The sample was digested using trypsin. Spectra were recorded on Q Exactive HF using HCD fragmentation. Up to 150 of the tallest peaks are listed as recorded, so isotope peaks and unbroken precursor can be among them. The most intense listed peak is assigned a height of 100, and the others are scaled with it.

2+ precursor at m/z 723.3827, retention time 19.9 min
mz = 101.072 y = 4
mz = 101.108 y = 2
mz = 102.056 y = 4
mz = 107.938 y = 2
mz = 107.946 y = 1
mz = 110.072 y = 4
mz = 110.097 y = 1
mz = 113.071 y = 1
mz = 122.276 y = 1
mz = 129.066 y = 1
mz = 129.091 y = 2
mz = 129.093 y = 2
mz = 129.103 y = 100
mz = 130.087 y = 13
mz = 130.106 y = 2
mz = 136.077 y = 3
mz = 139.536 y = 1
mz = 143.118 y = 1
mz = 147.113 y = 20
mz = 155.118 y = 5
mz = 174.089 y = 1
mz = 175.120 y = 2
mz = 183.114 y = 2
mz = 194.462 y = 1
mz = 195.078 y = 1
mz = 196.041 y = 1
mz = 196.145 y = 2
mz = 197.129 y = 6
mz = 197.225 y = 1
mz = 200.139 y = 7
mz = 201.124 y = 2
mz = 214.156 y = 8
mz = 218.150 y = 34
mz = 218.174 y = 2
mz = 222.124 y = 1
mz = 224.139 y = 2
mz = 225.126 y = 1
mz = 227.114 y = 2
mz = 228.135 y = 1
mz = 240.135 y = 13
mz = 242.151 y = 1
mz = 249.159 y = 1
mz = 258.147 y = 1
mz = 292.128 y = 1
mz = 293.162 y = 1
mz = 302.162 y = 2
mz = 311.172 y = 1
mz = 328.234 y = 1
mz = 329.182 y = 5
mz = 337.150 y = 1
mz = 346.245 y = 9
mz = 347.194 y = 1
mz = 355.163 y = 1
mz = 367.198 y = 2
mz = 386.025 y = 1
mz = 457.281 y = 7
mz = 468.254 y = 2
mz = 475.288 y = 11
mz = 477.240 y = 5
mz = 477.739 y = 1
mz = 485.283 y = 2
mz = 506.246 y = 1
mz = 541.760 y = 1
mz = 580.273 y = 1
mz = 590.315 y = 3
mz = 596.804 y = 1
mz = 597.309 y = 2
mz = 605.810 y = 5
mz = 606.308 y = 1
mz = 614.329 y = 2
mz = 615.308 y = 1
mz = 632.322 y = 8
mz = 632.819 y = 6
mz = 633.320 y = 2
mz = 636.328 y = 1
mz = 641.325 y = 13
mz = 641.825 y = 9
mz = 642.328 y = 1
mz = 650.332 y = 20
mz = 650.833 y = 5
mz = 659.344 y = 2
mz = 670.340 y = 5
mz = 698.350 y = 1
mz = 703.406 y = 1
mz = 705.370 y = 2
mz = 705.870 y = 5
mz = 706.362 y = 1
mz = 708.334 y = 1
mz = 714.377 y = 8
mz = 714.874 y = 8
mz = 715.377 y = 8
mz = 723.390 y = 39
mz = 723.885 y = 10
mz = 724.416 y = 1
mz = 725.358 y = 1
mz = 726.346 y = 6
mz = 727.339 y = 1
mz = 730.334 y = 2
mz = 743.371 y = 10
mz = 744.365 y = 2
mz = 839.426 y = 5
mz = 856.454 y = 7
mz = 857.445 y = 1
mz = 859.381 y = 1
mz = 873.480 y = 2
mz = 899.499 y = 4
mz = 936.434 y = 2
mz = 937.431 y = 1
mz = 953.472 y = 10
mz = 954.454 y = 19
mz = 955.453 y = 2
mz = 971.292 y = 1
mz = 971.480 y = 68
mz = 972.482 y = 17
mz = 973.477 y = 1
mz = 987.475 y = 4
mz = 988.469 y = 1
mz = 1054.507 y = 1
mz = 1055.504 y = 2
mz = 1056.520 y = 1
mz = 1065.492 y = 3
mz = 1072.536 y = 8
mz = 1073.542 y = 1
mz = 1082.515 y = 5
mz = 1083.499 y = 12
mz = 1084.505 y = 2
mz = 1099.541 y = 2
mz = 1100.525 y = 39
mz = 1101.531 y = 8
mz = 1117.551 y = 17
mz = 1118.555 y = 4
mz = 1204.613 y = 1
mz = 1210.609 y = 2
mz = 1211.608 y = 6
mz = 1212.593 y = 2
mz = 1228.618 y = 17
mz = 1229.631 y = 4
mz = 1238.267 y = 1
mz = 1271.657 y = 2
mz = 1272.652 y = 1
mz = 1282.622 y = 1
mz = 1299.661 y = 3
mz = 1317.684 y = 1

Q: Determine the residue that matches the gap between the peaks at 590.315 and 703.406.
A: The match is leucine or isoleucine (L/I): gap 113.091, residue mass 113.084.

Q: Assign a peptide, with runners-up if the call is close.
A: QLSREELDEKAK - 0.99

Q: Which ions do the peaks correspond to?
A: a1 = 101.072; immonium K = 101.108; immonium E = 102.056; y1-18 = 129.103; y1-17 = 130.087; y1-18 13C = 130.106; y1 = 147.113; y2-18 = 200.139; y2-17 = 201.124; a2 = 214.156; y2 = 218.150; b2-18 = 224.139; b2-17 = 225.126; internal EK-18 = 240.135; b2 = 242.151; internal EK = 258.147; b3-18 = 311.172; y3-18 = 328.234; b3 = 329.182; y3 = 346.245; y4-18 = 457.281; b4-17 = 468.254; y4 = 475.288; b8-18^2 = 477.240; b8-18^2 13C = 477.739; b4 = 485.283; b9-18^2 = 541.760; y5 = 590.315; b10-18^2 = 605.810; b10-18^2 13C = 606.308; b5 = 614.329; b11-18^2 = 641.325; b11-18^2 13C = 641.825; b11-18^2 13C2 = 642.328; b11^2 = 650.332; b11^2 13C = 650.833; y6 = 703.406; precursor-18^2 = 714.377; precursor-17^2 = 714.874; a6 = 715.377; precursor^2 = 723.390; precursor^2 13C = 723.885; b6-18 = 725.358; b6-17 = 726.346; b6 = 743.371; b7-17 = 839.426; b7 = 856.454; b8-18 = 953.472; b8-17 = 954.454; b8-17 13C = 955.453; b8 = 971.480; b8 13C = 972.482; b8 13C2 = 973.477; a9 = 1072.536; a9 13C = 1073.542; b9-18 = 1082.515; b9-17 = 1083.499; b9-17 13C = 1084.505; b9 = 1100.525; b9 13C = 1101.531; y10 = 1204.613; b10-18 = 1210.609; b10 = 1228.618; b10 13C = 1229.631; a11 = 1271.657; a11 13C = 1272.652; b11-17 = 1282.622; b11 = 1299.661

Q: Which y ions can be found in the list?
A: y1, y2, y3, y4, y5, y6 and y10.

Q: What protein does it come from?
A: Em-like protein GEA1 (EM1, Q07187), residues 5 to 16 (other genes whose proteins hold it: 2).

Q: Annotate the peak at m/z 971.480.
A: Assignment for m/z 971.480: b8, i.e. the first 8 residues (QLSREELD), charge 1+.

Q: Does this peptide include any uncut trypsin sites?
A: The enzyme failed to cut after R4 and K10, giving a count of 2.